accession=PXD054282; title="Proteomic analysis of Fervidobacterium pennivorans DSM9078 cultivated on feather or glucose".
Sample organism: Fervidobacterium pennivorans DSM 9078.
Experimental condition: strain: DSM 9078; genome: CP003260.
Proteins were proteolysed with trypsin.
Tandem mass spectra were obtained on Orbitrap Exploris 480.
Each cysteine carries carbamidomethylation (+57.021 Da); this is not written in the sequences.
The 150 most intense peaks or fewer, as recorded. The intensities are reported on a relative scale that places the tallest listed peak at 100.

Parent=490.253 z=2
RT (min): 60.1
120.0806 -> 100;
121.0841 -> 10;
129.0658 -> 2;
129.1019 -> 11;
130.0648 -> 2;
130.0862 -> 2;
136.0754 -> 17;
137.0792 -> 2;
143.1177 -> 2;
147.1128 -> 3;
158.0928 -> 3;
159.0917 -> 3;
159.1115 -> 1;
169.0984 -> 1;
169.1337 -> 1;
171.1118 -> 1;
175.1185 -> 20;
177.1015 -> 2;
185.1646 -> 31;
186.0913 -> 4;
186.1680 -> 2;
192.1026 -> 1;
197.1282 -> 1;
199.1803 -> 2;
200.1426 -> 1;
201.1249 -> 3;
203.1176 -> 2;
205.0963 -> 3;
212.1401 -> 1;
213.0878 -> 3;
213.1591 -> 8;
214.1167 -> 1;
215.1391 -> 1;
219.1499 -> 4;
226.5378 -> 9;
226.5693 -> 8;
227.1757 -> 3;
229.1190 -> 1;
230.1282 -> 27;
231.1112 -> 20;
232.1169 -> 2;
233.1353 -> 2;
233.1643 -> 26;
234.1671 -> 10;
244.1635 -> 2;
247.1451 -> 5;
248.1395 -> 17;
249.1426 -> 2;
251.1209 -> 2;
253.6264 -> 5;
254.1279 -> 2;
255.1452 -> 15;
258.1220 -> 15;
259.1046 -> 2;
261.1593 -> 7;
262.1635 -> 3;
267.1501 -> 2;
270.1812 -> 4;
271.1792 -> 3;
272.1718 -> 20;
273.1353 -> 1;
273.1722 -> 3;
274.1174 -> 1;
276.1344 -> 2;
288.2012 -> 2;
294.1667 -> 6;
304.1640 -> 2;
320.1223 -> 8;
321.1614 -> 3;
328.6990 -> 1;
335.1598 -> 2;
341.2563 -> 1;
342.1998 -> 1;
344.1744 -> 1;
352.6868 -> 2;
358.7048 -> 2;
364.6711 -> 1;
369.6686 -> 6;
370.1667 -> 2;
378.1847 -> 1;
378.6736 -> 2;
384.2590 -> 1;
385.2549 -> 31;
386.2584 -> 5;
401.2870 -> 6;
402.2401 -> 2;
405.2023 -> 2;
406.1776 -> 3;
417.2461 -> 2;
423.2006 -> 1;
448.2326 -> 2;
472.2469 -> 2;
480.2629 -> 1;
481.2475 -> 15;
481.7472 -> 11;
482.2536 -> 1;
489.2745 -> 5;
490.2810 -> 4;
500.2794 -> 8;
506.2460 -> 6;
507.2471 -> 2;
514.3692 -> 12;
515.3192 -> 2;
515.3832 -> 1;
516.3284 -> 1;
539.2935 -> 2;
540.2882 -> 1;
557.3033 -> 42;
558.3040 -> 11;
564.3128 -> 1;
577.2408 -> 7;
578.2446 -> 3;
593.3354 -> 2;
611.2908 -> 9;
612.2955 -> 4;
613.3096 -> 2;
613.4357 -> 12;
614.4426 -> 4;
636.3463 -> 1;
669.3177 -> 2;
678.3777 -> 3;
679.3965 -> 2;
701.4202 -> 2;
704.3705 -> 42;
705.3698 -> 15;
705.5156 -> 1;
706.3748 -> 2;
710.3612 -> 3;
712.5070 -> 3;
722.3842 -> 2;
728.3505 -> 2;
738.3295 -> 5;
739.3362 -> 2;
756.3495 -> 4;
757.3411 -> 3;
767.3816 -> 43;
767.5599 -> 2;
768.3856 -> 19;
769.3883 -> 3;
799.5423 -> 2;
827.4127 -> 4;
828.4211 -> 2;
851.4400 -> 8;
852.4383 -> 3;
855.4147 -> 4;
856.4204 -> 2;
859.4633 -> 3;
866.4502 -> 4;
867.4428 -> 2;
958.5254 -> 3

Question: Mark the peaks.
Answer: 175.1185 y1 +R, 272.1718 y2 +P, 385.2549 y3 +I, 500.2794 y4 +D, 557.3033 y5 +G, 704.3705 y6 +F, 352.6868 y6^2, 851.4400 y7 +F, 276.1344 b2 +QF, 423.2006 b3 +F, 158.0928 y1-17, 255.1452 y2-17, 539.2935 y5-18, 344.1744 y6-17^2, 258.1220 b2-18, 259.1046 b2-17, 406.1776 b3-17, 577.2408 b5-18, 248.1395 a2, 481.2475 precursor-18^2, 177.1015 int(FG-28), 201.1249 int(DI-28), 205.0963 int(FG), 229.1190 int(DI), 320.1223 int(FGD), 120.0806 F immonium, 121.0841 F immonium 13C, 249.1426 a2 13C, 273.1722 y2 13C, 386.2584 y3 13C, 481.7472 precursor-18^2 13C, 482.2536 precursor-18^2 13C2, 558.3040 y5 13C, 578.2446 b5-18 13C, 705.3698 y6 13C, 706.3748 y6 13C2, 852.4383 y7 13C

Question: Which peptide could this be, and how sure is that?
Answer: QFFGDIPR
ID confidence: 99%
Apparently also in the isolation window: RHPDYSVVLLLR [z=3] - 288.2012 y2, 294.1667 b2, 401.2870 y3, 506.2460 b4, 514.3692 y4, 613.4357 y5, 712.5070 y6, 799.5423 y7, 855.4147 b7